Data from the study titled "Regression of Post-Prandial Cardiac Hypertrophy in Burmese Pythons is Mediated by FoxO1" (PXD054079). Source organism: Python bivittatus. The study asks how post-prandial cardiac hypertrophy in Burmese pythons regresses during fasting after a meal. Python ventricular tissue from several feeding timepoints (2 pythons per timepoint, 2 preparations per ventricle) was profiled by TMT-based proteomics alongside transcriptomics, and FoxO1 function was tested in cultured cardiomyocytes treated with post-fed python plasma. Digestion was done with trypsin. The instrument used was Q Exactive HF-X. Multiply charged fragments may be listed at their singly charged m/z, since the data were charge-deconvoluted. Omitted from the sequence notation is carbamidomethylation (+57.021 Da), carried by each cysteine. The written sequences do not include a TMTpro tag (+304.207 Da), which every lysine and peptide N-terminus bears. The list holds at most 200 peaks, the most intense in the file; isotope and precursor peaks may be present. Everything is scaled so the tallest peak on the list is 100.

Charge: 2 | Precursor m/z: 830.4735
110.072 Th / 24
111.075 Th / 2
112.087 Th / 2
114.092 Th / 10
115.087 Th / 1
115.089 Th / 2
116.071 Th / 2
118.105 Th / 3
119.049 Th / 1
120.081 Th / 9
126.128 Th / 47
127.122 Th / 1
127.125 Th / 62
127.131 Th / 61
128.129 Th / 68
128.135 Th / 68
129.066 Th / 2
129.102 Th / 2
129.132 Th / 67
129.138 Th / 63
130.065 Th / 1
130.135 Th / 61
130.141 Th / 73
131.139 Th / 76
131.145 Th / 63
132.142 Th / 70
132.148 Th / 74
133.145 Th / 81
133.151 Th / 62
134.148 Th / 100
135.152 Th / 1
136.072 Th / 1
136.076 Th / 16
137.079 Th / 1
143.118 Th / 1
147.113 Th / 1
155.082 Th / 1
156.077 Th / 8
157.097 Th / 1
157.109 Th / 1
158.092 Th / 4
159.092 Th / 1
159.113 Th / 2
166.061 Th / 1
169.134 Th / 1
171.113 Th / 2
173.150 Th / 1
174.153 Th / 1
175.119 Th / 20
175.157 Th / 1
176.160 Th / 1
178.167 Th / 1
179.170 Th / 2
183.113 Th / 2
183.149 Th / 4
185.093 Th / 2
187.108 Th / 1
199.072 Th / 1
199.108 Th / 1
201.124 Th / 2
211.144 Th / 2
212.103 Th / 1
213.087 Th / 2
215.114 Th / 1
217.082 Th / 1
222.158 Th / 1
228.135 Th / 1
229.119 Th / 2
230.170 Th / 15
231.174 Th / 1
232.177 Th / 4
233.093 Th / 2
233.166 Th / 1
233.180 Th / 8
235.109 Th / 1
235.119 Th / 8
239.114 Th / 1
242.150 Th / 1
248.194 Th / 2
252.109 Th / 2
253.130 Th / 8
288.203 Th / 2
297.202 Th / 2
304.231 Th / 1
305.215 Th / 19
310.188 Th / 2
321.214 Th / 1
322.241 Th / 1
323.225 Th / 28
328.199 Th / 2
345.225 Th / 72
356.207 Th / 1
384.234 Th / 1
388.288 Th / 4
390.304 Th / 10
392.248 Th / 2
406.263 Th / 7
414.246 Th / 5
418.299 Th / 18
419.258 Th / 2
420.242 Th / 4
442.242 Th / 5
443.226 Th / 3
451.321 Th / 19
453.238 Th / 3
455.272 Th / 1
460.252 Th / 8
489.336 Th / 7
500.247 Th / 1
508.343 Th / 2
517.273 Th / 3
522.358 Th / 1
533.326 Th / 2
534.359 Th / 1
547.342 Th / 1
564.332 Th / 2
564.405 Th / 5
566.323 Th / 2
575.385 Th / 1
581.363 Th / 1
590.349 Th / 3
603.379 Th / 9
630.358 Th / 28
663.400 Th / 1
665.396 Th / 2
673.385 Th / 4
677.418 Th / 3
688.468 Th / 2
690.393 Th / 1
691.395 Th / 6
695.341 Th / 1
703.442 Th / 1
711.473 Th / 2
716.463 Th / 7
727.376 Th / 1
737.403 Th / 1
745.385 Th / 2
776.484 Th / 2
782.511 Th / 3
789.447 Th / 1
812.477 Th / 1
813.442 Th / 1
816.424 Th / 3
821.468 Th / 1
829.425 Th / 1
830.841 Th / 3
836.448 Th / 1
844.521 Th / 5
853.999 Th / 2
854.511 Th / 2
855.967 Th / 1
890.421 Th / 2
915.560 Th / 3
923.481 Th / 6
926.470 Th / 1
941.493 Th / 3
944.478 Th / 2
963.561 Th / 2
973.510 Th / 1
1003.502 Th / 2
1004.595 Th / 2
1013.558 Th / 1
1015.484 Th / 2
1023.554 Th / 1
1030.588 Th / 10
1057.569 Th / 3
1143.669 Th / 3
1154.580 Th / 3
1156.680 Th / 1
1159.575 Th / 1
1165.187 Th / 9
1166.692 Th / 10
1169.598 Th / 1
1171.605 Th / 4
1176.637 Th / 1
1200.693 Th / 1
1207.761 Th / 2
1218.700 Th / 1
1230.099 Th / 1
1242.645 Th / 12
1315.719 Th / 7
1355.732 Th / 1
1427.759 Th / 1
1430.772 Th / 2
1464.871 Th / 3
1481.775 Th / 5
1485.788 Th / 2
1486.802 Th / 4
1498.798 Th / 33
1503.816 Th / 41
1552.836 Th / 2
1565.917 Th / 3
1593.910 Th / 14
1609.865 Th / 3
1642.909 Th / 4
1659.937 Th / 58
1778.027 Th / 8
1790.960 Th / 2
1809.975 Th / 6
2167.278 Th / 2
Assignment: IANLQADLGDGLR, probability 99%
Mods: only the fixed ones
Calculated mass: 1658.9276 Da
Explained intensity: 74%
Bond coverage: 12 of 12
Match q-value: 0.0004
Source protein: Filamin-A isoform X1 (FLNA, A0A9F2N943)
Protein positions: 71-83
Measured neutral mass: 1658.932 Da
Order not shown by the fragments: none
Explained peaks:
| m/z | ion |
|---|---|
| 134.148 | reporter ion |
| 133.145 | reporter ion |
| 131.139 | reporter ion |
| 132.148 | reporter ion |
| 130.141 | reporter ion |
| 345.225 | y3 |
| 132.142 | reporter ion |
| 128.135 | reporter ion |
| 128.129 | reporter ion |
| 129.132 | reporter ion |
| 131.145 | reporter ion |
| 129.138 | reporter ion |
| 133.151 | reporter ion |
| 127.125 | reporter ion |
| 127.131 | reporter ion |
| 130.135 | reporter ion |
| 1659.937 | precursor |
| 126.128 | reporter ion |
| 630.358 | y6 |
| 175.119 | y1 |
| 305.215 | cleaved tag |
| 418.299 | b1 |
| 1242.645 | y12 |
| 1030.588 | b7 |
| 390.304 | a1 |
| 603.379 | b3 |
| 460.252 | y4 |
| 489.336 | b2 |
| 716.463 | b4 |
| 1315.719 | b10 |
| 442.242 | y4-H2O |
| 844.521 | b5 |
| 1171.605 | y11 |
| 158.092 | y1-NH3 |
| 915.560 | b6 |
| 816.424 | y8 |
| 1057.569 | y10 |
| 443.226 | y4-NH3 |
| 517.273 | y5 |
| 1154.580 | y11-NH3 |
| 1143.669 | b8 |
| 288.203 | y2 |
| 328.199 | y3-NH3 |
| 745.385 | y7 |
| 688.468 | a4 |
| 112.087 | imm(R-NH3) |
| 944.478 | y9 |
| 1200.693 | b9 |
| 500.247 | y5-NH3 |
| 157.109 | y1-H2O |
| 135.152 | reporter ion |
| 1013.558 | b7-NH3 |
| 821.468 | precursor-H2O(2+) |
| 575.385 | a3 |
| 727.376 | y7-H2O |
| 127.122 | reporter ion |
| 926.470 | y9-H2O |